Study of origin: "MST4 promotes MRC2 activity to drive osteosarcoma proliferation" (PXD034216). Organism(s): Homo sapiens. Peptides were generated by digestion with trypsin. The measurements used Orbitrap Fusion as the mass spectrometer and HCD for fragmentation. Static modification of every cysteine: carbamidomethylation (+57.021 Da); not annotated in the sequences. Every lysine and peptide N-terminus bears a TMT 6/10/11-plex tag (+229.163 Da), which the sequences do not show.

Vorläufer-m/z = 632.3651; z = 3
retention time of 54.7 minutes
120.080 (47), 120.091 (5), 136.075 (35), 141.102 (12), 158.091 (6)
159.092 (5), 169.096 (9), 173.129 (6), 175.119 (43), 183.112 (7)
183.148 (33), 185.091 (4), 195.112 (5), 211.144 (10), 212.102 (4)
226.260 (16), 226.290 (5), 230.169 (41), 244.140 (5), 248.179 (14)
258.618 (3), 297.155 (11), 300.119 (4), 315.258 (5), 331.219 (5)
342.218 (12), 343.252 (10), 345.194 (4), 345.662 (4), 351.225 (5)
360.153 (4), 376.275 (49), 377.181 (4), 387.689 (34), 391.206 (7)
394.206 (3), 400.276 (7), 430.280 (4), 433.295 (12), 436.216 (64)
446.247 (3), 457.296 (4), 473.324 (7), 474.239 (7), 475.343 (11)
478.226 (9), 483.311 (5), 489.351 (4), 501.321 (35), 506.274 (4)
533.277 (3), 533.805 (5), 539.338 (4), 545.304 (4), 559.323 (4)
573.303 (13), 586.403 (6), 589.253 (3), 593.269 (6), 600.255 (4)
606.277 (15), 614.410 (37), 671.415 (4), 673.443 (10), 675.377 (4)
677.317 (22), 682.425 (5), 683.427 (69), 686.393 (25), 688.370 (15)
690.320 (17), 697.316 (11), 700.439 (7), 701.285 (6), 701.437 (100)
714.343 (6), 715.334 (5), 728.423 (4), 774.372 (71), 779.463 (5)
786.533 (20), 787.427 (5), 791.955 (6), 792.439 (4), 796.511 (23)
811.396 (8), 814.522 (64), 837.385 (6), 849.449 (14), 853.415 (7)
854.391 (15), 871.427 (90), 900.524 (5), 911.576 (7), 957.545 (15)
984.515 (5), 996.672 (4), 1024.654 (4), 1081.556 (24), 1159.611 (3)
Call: LGTLSLPLPPAQTSDR
Confidence: confident
Modifications: only the fixed ones
Chemical formula: C81[13C]4H144N21[15N]O26
Precursor error: +0.4 ppm
Intensity explained: 63%
Backbone bonds with an ion: 14 of 15
Protein match: DNA-directed RNA polymerase I subunit RPA49 (POLR1E, Q9GZS1)
Precursor neutral mass: 1894.073 Da
Stretches of unproven order: S14-D15
Ions assigned:
141.102	int. PA-CO
158.091	y1-NH3
169.096	int. PA
175.119	y1
183.148	int. LP-CO
195.112	int. PP
211.144	int. LP
230.169	cleaved tag
297.155	int. PAQ
315.258	a1
343.252	b1
360.153	y3-NH3
377.181	y3
387.689	y7(2+)
394.206	int. PPAQ
400.276	b2
436.216	y8(2+)
473.324	a3
478.226	y4
483.311	b3-H2O
501.321	b3
589.253	y5-NH3
606.277	y5
614.410	b4
673.443	a5
677.317	y6
683.427	b5-H2O
701.437	b5
774.372	y7
796.511	b6-H2O
814.522	b6
853.415	y8-H2O
854.391	y8-NH3
871.427	y8
911.576	b7
984.515	y9
1024.654	b8
1081.556	y10